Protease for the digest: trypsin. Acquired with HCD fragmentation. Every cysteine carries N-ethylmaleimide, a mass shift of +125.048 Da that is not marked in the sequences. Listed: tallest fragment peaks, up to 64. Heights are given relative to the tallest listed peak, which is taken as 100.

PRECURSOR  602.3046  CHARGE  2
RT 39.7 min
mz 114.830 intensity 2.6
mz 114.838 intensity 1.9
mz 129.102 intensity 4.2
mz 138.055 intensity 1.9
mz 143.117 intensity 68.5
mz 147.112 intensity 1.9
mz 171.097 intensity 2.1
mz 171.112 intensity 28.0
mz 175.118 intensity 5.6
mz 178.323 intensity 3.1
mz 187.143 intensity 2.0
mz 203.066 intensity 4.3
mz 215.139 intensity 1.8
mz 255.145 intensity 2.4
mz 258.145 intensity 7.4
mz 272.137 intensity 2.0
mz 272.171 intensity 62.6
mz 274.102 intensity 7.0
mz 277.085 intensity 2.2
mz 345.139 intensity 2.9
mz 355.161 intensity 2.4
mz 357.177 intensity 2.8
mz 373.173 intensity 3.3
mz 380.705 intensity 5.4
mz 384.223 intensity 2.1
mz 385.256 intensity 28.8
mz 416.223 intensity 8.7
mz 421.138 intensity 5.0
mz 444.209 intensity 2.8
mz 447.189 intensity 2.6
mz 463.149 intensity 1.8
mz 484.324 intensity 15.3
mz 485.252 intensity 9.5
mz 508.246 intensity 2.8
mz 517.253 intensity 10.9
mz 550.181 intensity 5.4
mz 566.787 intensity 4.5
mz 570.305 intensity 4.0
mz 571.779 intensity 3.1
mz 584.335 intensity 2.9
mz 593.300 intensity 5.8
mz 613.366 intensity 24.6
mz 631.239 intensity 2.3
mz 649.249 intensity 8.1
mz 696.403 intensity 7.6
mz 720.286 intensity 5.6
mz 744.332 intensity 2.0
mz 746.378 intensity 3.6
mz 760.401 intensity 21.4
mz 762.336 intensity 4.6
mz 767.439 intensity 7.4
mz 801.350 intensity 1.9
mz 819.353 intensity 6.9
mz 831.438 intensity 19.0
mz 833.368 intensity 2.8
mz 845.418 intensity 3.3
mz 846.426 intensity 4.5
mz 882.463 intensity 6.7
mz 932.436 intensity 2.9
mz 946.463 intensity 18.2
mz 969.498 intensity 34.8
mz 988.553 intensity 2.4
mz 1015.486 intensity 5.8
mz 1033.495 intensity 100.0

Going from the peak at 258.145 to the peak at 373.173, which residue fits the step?
The observed gap, 115.028, agrees with the residue mass of aspartate (D), 115.027.

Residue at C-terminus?
R, that is, arginine.

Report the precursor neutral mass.
Evaluating 2 × (m/z − 1.00728) gives 1202.595 Da.

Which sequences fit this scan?
AVSDAM[Oxidation]EVIPR (almost certain)

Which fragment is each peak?
175.118 (y1), 272.171 (y2), 385.256 (y3), 484.324 (y4), 613.366 (y5), 760.401 (y6), 380.705 (y6^2), 831.438 (y7), 416.223 (y7^2), 946.463 (y8), 1033.495 (y9), 517.253 (y9^2), 566.787 (y10^2), 171.112 (b2), 258.145 (b3), 373.173 (b4), 444.209 (b5), 720.286 (b7), 819.353 (b8), 932.436 (b9), 255.145 (y2-NH3), 696.403 (y6-CH4SO), 767.439 (y7-CH4SO), 384.223 (y7-CH4SO^2), 882.463 (y8-CH4SO), 969.498 (y9-CH4SO), 1015.486 (y9-H2O), 485.252 (y9-CH4SO^2), 508.246 (y9-H2O^2), 355.161 (b4-H2O), 801.350 (b8-H2O), 143.117 (a2), 570.305 (p-CH4SO^2), 593.300 (p-H2O^2), 203.066 (internal SD), 274.102 (internal SDA), 277.085 (internal M[Oxidation]E), 421.138 (internal SDAM[Oxidation]), 447.189 (internal AM[Oxidation]EV), 463.149 (internal DAM[Oxidation]E)

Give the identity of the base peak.
For m/z 1033.495, the assignment is y9: the last 9 residues (SDAMEVIPR), charge 1+.

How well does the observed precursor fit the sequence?
Referenced to the computed m/z of 602.3055, the error is -1.6 ppm.

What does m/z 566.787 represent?
That peak, m/z 566.787, is y10^2: the last 10 residues (VSDAMEVIPR), charge 2+.

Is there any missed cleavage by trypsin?
No, none.